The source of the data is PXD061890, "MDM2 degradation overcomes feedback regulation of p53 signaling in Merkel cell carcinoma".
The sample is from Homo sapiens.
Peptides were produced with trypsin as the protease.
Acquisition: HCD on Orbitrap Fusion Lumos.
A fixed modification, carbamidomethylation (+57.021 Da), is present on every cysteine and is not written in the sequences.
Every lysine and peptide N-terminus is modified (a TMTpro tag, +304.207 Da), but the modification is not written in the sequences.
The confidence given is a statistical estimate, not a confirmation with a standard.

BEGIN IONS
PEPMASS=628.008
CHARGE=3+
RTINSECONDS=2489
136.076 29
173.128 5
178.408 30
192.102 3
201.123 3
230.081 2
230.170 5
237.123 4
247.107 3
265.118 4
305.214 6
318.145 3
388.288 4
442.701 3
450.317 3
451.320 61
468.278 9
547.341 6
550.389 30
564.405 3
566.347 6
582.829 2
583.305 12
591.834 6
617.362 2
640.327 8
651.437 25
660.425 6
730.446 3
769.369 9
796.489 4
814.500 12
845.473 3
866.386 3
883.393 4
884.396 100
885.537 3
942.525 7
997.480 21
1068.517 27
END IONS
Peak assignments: y_1 (451.320), y_2 (550.389), y_3 (651.437), y_4 (814.500), y_5 (885.537), b_1 (468.278), b_2 (583.305), b_3 (640.327), b_4 (769.369), b_5 (884.396), b_6 (997.480), b_7 (1068.517), y_4-H2O (796.489), b_5-H2O (866.386), int. TV-CO (173.128), int. TV (201.123), int. YT-CO (237.123), int. YT-H2O (247.107), int. YT (265.118), imm. Y (136.076), intact tag (305.214)
Ranking:
* YDGEDLAYTVK, probability 99%
PTMs: only the fixed ones | Theoretical neutral mass: 1881.0017 Da | Share of listed intensity explained: 79% | Bonds covered: 10 of 10 | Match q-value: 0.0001 | Order not fixed by the main ion series: none